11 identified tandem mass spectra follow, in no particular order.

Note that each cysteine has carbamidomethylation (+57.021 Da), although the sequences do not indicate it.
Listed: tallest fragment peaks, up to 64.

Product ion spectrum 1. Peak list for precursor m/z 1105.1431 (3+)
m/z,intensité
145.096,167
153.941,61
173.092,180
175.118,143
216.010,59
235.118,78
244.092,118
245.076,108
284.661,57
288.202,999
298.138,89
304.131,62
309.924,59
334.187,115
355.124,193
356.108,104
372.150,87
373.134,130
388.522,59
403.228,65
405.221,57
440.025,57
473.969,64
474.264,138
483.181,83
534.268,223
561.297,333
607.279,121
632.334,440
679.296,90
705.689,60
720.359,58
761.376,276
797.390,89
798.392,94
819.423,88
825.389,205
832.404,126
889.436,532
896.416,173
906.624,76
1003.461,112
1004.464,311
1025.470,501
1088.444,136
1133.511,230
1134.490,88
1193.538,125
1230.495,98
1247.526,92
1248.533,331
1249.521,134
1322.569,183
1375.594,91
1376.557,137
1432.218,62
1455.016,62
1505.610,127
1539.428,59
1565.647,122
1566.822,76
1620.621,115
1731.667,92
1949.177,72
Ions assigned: 175.118: y1 +R, 288.202: y2 +L, 403.228: y3 +D, 474.264: y4 +A, 561.297: y5 +S, 632.334: y6 +A, 761.376: y7 +E, 832.404: y8 +A, 889.436: y9 +G, 1004.464: y10 +N[Deamidated], 1133.511: y11 +E, 1248.533: y12 +D, 173.092: b2 +TA, 304.131: b3 +M, 825.389: b8, 896.416: b9 +A, 1025.470: b10 +E, 1731.667: y16-NH3, 145.096: a2, 797.390: a8, 235.118: internal-PH, 244.092: internal-EN, 245.076: internal-DE, 298.138: internal-AEP, 334.187: internal-PHV, 355.124: internal-ENE-H2O, 372.150: internal-NEQ, 373.134: internal-ENE, 405.221: internal-PHVA, 534.268: internal-PHVAE
Matches:
- TAMSTPHVAEPAENEQDEQDEN[Deamidated]GAEASADLR, probability 0.99
PTMs: deamidation on N22; Monoisotopic mass: 3312.3961 Da; Precursor error: +3.4 ppm; Cleavages seen: 17 of 30; Neutral mass: 3312.407 Da

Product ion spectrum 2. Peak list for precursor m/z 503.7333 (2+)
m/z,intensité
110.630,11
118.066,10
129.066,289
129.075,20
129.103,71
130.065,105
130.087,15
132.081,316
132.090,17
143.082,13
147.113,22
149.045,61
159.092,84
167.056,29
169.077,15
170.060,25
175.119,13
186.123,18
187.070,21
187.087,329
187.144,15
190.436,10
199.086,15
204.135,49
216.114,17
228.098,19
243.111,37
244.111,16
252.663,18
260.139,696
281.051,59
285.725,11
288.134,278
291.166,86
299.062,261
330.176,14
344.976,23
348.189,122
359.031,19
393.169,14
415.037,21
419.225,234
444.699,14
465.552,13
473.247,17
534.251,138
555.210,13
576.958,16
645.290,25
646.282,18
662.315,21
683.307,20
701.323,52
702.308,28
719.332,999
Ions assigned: 147.113: y1 +K, 204.135: y2 +G, 291.166: y3 +S, 348.189: y4 +G, 419.225: y5 +A, 534.251: y6 +D, 662.315: y7 +Q, 719.332: y8 +G, 288.134: b2 +TW, 129.103: y1-H2O, 130.087: y1-NH3, 186.123: y2-H2O, 330.176: y4-H2O, 645.290: y7-NH3, 701.323: y8-H2O, 702.308: y8-NH3, 444.699: y9-NH3++, 260.139: a2, 129.066: internal-AG, 187.070: internal-DA, 159.092: imm(W)
Matches:
- TWGQDAGSGK, probability 0.99
PTMs: none; Monoisotopic mass: 1005.4516 Da; Precursor error: +0.5 ppm; Cleavages seen: 8 of 9; Neutral mass: 1005.452 Da

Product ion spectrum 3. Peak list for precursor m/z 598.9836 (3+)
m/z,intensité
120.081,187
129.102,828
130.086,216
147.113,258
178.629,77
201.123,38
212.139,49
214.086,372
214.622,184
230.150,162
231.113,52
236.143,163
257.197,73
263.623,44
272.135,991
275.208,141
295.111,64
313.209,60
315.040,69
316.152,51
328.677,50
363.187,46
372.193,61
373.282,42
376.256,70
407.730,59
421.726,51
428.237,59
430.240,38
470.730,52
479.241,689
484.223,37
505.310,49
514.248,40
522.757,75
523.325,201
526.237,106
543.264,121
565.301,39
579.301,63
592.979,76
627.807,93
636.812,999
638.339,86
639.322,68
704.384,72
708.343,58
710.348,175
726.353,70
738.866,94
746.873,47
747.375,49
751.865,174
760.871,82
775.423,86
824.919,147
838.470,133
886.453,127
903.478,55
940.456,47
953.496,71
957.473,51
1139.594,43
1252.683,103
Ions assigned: 147.113: y1 +K, 275.208: y2 +K, 376.256: y3 +T, 523.325: y4 +F, 838.470: y7 +SLD, 953.496: y8 +D, 1139.594: y10 +SV, 1252.683: y11 +I, 313.209: b2 +RR, 428.237: b3 +D, 214.622: b3++, 543.264: b4 +D, 272.135: b4++, 328.677: b5++ +I, 372.193: b6++ +S, 421.726: b7++ +V, 957.473: b8 +D, 479.241: b8++, 522.757: b9++ +S, 579.301: b10++ +L, 636.812: b11++ +D, 710.348: b12++ +F, 760.871: b13++ +T, 824.919: b14++ +K, 129.102: y1-H2O, 130.086: y1-NH3, 257.197: y2-H2O, 505.310: y4-H2O, 526.237: b4-NH3, 263.623: b4-NH3++, 639.322: b5-NH3, 726.353: b6-NH3, 363.187: b6-H2O++, 940.456: b8-NH3, 470.730: b8-NH3++, 514.248: b9-NH3++, 627.807: b11-H2O++, 751.865: b13-H2O++, 592.979: parent-H2O+++, 201.123: internal-IS, 212.139: internal-TK-H2O, 230.150: internal-TK, 316.152: internal-DIS, 120.081: imm(F)
Matches:
- RRDDISVDSLDFTKK, probability 0.99
PTMs: none; Monoisotopic mass: 1793.9272 Da; Precursor error: +1.0 ppm; Cleavages seen: 13 of 14; Neutral mass: 1793.929 Da

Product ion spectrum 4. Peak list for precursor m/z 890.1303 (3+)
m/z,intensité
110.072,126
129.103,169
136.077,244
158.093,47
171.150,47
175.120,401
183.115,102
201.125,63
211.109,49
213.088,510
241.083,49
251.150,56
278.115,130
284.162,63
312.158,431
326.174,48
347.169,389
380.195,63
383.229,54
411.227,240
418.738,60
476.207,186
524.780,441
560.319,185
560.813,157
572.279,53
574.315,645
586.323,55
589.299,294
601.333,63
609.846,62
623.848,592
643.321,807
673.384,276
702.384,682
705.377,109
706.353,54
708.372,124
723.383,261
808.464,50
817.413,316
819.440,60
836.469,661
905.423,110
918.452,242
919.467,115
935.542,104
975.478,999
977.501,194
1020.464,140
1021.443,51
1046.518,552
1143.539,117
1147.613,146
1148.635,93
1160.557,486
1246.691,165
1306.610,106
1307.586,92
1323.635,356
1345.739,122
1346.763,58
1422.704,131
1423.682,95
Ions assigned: 175.120: y1 +R, 347.169: y3 +GD, 476.207: y4 +E, 589.299: y5 +L, 702.384: y6 +I, 817.413: y7 +D, 918.452: y8 +T, 975.478: y9 +G, 1046.518: y10 +A, 1160.557: y11 +N, 1323.635: y12 +Y, 1422.704: y13 +V, 586.323: b5, 723.383: b6 +H, 836.469: b7 +L, 418.738: b7++, 524.780: b9++ +PD, 1147.613: b10 +V, 574.315: b10++, 1246.691: b11 +V, 623.848: b11++, 673.384: b12++ +V, 158.093: y1-NH3, 572.279: y5-NH3, 1143.539: y11-NH3, 1306.610: y12-NH3, 705.377: b6-H2O, 706.353: b6-NH3, 819.440: b7-NH3, 183.115: internal-SL-H2O, 201.125: internal-SL, 213.088: internal-PD, 251.150: internal-HL, 278.115: internal-YN, 312.158: internal-PDV, 326.174: internal-LPD, 380.195: internal-EHL, 411.227: internal-PDVV, 110.072: imm(H), 136.077: imm(Y)
Matches:
- KSLQEHLPDVVVYNAGTDILEGDR, probability 0.99
PTMs: none; Monoisotopic mass: 2667.3504 Da; Precursor error: +7.0 ppm; Cleavages seen: 17 of 23; Neutral mass: 2667.369 Da

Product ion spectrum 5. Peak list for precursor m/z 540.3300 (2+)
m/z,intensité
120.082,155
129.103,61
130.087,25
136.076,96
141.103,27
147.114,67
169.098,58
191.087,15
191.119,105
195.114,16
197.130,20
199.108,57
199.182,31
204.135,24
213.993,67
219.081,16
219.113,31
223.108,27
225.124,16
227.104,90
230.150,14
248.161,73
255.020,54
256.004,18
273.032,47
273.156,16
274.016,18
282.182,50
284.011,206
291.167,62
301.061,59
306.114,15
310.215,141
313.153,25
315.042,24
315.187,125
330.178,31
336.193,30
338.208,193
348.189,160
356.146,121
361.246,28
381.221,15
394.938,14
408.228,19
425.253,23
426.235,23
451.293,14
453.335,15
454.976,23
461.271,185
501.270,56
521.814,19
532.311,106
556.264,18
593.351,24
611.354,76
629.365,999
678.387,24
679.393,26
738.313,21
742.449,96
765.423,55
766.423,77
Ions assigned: 147.114: y1 +K, 204.135: y2 +G, 291.167: y3 +S, 348.189: y4 +G, 461.271: y5 +L, 532.311: y6 +A, 629.365: y7 +P, 315.187: y7++, 742.449: y8 +L, 225.124: b2 +[Gln->pyro-Glu]-QL, 338.208: b3 +I, 451.293: b4 +L, 129.103: y1-H2O, 130.087: y1-NH3, 273.156: y3-H2O, 330.178: y4-H2O, 611.354: y7-H2O, 197.130: a2, 310.215: a3, 141.103: internal-PA-CO, 169.098: internal-PA, 282.182: internal-LPA, 426.235: internal-PALGS
Matches:
- [Gln->pyro-Glu]-QLILPALGSGK, probability 0.99
PTMs: cyclisation to pyroglutamate on the N-terminus; Monoisotopic mass: 1078.6386 Da; Precursor error: +6.3 ppm; Cleavages seen: 9 of 10; Neutral mass: 1078.645 Da

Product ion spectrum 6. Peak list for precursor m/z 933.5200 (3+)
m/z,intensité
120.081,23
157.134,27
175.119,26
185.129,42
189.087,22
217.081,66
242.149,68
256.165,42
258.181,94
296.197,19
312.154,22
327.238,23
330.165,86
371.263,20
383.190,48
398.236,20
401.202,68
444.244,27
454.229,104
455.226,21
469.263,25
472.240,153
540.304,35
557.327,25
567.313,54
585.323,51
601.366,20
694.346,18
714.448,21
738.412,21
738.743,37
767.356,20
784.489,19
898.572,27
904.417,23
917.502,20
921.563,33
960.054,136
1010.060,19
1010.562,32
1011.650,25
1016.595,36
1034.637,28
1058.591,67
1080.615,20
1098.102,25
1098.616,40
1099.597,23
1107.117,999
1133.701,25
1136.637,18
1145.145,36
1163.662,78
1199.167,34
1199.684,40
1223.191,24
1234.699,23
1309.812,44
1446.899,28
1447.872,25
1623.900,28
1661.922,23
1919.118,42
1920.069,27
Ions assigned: 175.119: y1 +R, 601.366: y5, 714.448: y6 +L, 898.572: y8 +AL, 1011.650: y9 +L, 1309.812: y12 +GQL, 1010.060: y18++, 1058.591: y19++ +P, 1107.117: y20++ +P, 1163.662: y21++ +L, 1199.167: y22++ +A, 1234.699: y23++ +A, 217.081: b2 +SE, 330.165: b3 +L, 401.202: b4 +A, 472.240: b5 +A, 585.323: b6 +L, 1098.102: y20-H2O++, 312.154: b3-H2O, 383.190: b4-H2O, 454.229: b5-H2O, 567.313: b6-H2O, 189.087: a2, 444.244: a5, 557.327: a6, 157.134: internal-LA-CO, 185.129: internal-LA, 242.149: internal-QL, 256.165: internal-LAA, 1010.562: y18++ 13C
Matches:
- SELAALPPSVQEEHGQLLALLAELLR with an M+1 precursor, probability 0.90
PTMs: none; Monoisotopic mass: 2796.5385 Da; Cleavages seen: 13 of 25; Neutral mass: 2797.538 Da (M+1 peak)

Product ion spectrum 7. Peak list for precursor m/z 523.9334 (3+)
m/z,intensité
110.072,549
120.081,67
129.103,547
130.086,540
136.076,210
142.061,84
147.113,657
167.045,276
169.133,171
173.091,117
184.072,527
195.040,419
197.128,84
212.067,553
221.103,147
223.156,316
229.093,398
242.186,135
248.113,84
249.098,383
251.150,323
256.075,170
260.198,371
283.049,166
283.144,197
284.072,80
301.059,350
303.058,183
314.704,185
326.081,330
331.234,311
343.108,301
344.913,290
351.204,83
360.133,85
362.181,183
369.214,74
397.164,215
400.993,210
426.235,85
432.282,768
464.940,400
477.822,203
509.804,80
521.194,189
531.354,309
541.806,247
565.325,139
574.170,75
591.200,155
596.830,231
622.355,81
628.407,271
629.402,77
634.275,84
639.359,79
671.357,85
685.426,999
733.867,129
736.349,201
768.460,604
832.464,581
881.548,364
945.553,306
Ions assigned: 147.113: y1 +K, 260.198: y2 +I, 331.234: y3 +A, 432.282: y4 +T, 531.354: y5 +V, 628.407: y6 +P, 314.704: y6++, 685.426: y7 +G, 832.464: y8 +M[Oxidation], 945.553: y9 +I, 541.806: y10++ +H, 671.357: y12++ +MQ, 229.093: b2 +NN, 360.133: b3 +M, 129.103: y1-H2O, 130.086: y1-NH3, 242.186: y2-H2O, 768.460: y8-CH4SO, 881.548: y9-CH4SO, 509.804: y10-CH4SO++, 596.830: y11-H2O++, 639.359: y12-CH4SO++, 212.067: b2-NH3, 343.108: b3-NH3, 169.133: internal-PV-CO, 173.091: internal-TA, 197.128: internal-PV, 223.156: internal-HI-CO, 251.150: internal-HI, 369.214: internal-PVTA, 397.164: internal-MQH, 110.072: imm(H)
Matches:
- NNMQHIM[Oxidation]GPVTAIK, probability 0.99
PTMs: oxidation on M7; Monoisotopic mass: 1568.7803 Da; Precursor error: -1.2 ppm; Cleavages seen: 12 of 13; Neutral mass: 1568.778 Da

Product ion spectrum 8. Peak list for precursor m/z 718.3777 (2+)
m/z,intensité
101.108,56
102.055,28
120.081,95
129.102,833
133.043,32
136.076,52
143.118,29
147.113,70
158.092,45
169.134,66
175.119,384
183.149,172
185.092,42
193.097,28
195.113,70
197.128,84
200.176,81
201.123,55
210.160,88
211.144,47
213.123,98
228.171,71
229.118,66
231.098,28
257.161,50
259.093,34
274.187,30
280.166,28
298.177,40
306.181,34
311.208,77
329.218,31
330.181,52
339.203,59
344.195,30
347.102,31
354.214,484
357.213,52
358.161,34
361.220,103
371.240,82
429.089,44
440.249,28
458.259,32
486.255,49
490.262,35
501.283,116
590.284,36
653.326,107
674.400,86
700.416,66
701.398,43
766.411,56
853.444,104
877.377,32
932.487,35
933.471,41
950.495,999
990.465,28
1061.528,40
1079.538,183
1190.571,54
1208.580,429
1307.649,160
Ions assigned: 175.119: y1 +R, 274.187: y2 +V, 361.220: y3 +S, 490.262: y4 +E, 653.326: y5 +Y, 766.411: y6 +I, 853.444: y7 +S, 950.495: y8 +P, 1079.538: y9 +E, 1208.580: y10 +E, 1307.649: y11 +V, 228.171: b2 +KV, 357.213: b3 +E, 486.255: b4 +E, 158.092: y1-NH3, 257.161: y2-NH3, 344.195: y3-NH3, 932.487: y8-H2O, 933.471: y8-NH3, 1061.528: y9-H2O, 1190.571: y10-H2O, 210.160: b2-H2O, 211.144: b2-NH3, 339.203: b3-H2O, 101.108: a1, 200.176: a2, 329.218: a3, 458.259: a4, 185.092: internal-PS, 201.123: internal-SI, 229.118: internal-VE, 231.098: internal-EE-CO, 259.093: internal-EE, 280.166: internal-PSI-H2O, 298.177: internal-PSI, 358.161: internal-VEE, 590.284: internal-PSIYE, 102.055: imm(E), 136.076: imm(Y)
Matches:
- KVEEPSIYESVR, probability 0.99
PTMs: none; Monoisotopic mass: 1434.7355 Da; Precursor error: +3.8 ppm; Cleavages seen: 11 of 11; Neutral mass: 1434.741 Da

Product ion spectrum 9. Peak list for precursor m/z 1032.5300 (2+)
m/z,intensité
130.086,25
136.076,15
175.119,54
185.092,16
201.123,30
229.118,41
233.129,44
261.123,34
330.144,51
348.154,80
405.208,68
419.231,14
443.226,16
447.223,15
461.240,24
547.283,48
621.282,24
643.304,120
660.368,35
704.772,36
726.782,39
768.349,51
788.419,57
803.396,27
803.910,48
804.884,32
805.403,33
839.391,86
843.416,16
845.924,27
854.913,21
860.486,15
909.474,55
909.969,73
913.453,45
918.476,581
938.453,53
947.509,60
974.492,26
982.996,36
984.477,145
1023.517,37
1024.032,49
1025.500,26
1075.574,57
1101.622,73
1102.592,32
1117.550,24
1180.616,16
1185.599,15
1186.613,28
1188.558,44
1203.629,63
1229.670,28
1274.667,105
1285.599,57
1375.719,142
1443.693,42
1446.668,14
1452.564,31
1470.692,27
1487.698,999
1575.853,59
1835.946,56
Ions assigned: 547.283: y4, 660.368: y5 +I, 860.486: y7 +SL, 947.509: y8 +S, 1075.574: y9 +Q, 1203.629: y10 +Q, 1274.667: y11 +A, 1375.719: y12 +T, 788.419: y14++ +SL, 1835.946: y16 +PY, 918.476: y16++, 982.996: y17++ +E, 229.118: b2 +VE, 1117.550: b10, 130.086: y1-NH3, 1186.613: y10-NH3, 909.474: y16-H2O++, 909.969: y16-NH3++, 974.492: y17-NH3++, 843.416: b8-H2O, 201.123: a2, 233.129: internal-PY-CO, 261.123: internal-PY, 330.144: internal-PYS-H2O, 348.154: internal-PYS, 461.240: internal-PYSL, 136.076: imm(Y)
Matches:
- VEPYSLTAQQSSLIREDK, probability 0.99
PTMs: none; Monoisotopic mass: 2063.0535 Da; Precursor error: -3.9 ppm; Cleavages seen: 11 of 17; Neutral mass: 2063.045 Da

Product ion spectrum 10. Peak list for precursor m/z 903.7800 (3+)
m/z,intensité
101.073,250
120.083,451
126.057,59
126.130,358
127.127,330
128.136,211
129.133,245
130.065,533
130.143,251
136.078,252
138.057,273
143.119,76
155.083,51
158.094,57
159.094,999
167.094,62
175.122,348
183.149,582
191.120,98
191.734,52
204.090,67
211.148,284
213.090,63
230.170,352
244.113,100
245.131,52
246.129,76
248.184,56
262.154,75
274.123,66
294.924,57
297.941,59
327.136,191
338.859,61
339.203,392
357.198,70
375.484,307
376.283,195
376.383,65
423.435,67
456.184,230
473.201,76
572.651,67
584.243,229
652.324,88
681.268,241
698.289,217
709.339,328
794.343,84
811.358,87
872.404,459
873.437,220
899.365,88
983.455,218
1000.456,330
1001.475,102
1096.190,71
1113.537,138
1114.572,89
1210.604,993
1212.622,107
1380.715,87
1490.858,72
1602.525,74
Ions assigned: 175.122: y1 +R, 652.324: y4 +WQY, 709.339: y5 +G, 872.404: y6 +Y, 1000.456: y7 +Q, 1113.537: y8 +L, 1210.604: y9 +P, 1380.715: y11 +GL, 158.094: y1-NH3, 983.455: y7-NH3, 899.365: b8-NH3, 191.120: a2, 339.203: internal-PLQ, 120.083: imm(F), 136.078: imm(Y), 159.094: imm(W)
Matches:
- FAPDNEQNILWGLPLQYGWQYR with an M+1 precursor, probability 0.85
PTMs: none; Monoisotopic mass: 2707.3183 Da; Cleavages seen: 8 of 21; Neutral mass: 2708.318 Da (M+1 peak)

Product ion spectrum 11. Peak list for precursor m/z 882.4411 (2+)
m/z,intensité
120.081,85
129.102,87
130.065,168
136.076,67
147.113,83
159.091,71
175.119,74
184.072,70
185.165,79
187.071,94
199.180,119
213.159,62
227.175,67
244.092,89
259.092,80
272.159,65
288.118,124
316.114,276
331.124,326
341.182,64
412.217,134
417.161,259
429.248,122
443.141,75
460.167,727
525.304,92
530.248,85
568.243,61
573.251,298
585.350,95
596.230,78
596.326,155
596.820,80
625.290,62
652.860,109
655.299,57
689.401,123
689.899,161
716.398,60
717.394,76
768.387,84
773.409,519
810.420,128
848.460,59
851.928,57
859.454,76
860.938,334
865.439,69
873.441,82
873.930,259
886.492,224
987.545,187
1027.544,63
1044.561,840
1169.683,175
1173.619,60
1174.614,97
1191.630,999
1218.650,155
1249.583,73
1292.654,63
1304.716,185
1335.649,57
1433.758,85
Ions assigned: 147.113: y1 +K, 429.248: y4 +PNA, 585.350: y5 +R, 716.398: y6 +M, 773.409: y7 +G, 886.492: y8 +I, 987.545: y9 +T, 1044.561: y10 +G, 1191.630: y11 +F, 596.326: y11++, 1304.716: y12 +I, 652.860: y12++, 1433.758: y13 +E, 810.420: y15++ +GE, 331.124: b3 +[Carbamyl]-TGE, 460.167: b4 +E, 573.251: b5 +I, 1335.649: b12, 129.102: y1-H2O, 412.217: y4-NH3, 1027.544: y10-NH3, 1173.619: y11-H2O, 1174.614: y11-NH3, 184.072: b2-H2O, 873.441: parent-H2O++, 873.930: parent-NH3++, 187.071: internal-GE, 259.092: internal-EE, 272.159: internal-GTI, 316.114: internal-GEE, 120.081: imm(F)
Matches:
- [Carbamyl]-TGEEIFGTIGMRPNAK, probability 0.99
PTMs: carbamylation on the N-terminus; Monoisotopic mass: 1762.8672 Da; Precursor error: +0.2 ppm; Cleavages seen: 12 of 15; Neutral mass: 1762.868 Da

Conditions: Sample species: Homo sapiens. Proteins were cut into peptides with trypsin. The method of fragmentation was HCD.